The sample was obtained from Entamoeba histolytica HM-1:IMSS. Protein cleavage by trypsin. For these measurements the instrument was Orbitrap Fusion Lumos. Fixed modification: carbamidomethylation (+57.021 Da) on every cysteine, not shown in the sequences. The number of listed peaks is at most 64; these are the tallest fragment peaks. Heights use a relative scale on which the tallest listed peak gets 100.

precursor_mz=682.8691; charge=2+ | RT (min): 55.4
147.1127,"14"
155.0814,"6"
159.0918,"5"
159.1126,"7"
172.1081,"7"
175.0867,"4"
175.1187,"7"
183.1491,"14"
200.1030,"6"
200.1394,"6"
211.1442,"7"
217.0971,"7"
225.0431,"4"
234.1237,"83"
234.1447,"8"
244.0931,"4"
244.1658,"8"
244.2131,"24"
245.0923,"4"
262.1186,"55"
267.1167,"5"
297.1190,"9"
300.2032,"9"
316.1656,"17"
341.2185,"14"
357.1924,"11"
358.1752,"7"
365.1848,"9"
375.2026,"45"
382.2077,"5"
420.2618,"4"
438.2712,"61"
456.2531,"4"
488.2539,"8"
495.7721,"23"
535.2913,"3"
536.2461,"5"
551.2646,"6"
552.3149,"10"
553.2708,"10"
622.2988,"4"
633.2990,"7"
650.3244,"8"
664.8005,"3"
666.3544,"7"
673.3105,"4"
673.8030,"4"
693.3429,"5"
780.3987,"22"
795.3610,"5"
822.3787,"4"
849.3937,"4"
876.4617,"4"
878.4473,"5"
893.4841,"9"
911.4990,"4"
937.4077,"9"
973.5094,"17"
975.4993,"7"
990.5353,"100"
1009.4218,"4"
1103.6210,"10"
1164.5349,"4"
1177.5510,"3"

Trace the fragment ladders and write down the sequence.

The neutral mass is 1363.724 Da for the 2+ precursor at m/z 682.8691.

y series, read from the C-terminus, starting from water plus a proton (19.018):
y1 147.1127: +128.0949 = K
y2 244.1658: +97.0531 = P
y3 341.2185: +97.0527 = P
y4 438.2712: +97.0527 = P
y5 552.3149: +114.0437 = N
y6 666.3544: +114.0395 = N
y7 780.3987: +114.0443 = N
y8 893.4841: +113.0854 = L/I
y9 990.5353: +97.0512 = P
y10 1103.6210: +113.0857 = L/I
Gap from the last y ion to MH+: 261.11 = perhaps F + N (order unknown)

The b ions, taken from the N-terminus, build up from a proton (1.007):
b2 262.1186: +261.1113 = perhaps F + N (order unknown)
b3 375.2026: +113.0840 = L/I

The steps fix <gap 261.1113>LPLNNNPPPK, where a mass stands for residues that they leave open. Each L may be isoleucine.

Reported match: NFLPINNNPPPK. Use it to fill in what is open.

Gap 261.1113 -> NF (261.111)
Whole peptide: calculated 1363.725 Da, measured 1363.724.

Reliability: 99%
Labelled peaks: y1 (147.11); y2 (244.17); y3 (341.22); y4 (438.27); y5 (552.31); y6 (666.35); y7 (780.40); y8 (893.48); y9 (990.54); y9++ (495.77); y10 (1103.62); b2 (262.12); b3 (375.20); y4-H2O (420.26); y5-NH3 (535.29); y8-NH3 (876.46); y9-NH3 (973.51); b2-NH3 (245.09); b3-H2O (357.19); b3-NH3 (358.18); a2 (234.12); LP-CO internal (183.15); LP internal (211.14); PINNN internal (553.27); PINNNP internal (650.32)